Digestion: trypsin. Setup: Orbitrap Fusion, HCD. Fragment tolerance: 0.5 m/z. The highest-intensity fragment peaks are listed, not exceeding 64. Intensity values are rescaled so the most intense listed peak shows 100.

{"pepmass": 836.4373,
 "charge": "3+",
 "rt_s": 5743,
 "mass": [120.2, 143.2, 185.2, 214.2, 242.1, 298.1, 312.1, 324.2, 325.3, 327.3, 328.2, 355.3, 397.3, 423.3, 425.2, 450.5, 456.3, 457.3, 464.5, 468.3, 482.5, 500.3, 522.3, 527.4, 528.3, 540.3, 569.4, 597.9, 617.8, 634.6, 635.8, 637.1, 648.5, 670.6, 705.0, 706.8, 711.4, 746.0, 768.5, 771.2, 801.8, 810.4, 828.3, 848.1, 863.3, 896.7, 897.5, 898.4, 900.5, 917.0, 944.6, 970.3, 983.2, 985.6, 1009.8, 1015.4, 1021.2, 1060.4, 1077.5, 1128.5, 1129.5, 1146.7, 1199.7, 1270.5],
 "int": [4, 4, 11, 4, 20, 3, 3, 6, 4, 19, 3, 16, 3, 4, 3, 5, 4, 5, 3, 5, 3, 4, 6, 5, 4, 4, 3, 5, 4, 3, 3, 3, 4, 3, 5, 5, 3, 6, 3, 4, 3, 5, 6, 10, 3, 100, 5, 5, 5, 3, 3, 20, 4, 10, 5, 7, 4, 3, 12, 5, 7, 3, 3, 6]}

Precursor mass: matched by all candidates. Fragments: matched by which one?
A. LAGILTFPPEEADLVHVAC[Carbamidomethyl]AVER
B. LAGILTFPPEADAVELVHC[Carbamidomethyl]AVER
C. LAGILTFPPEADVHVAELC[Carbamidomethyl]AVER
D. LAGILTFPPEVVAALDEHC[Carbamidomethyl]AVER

Answer D: LAGILTFPPEVVAALDEHC[Carbamidomethyl]AVER. b and y ions matched in the spectrum: 12 for A, 12 for B, 10 for C and 18 for D.

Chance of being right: 99%
Fragment assignments:
  120.2 immonium F
  185.2 b2
  214.2 a3
  242.1 b3
  327.3 a4
  355.3 b4
  468.3 b5
  569.4 b6
  635.8 y11(2+)
  848.1 y15(2+)
  896.7 y16(2+)
  900.5 y7
  970.3 y17(2+)
  1015.4 y8
  1077.5 y19(2+)
  1128.5 y9
  1199.7 y10
  1270.5 y11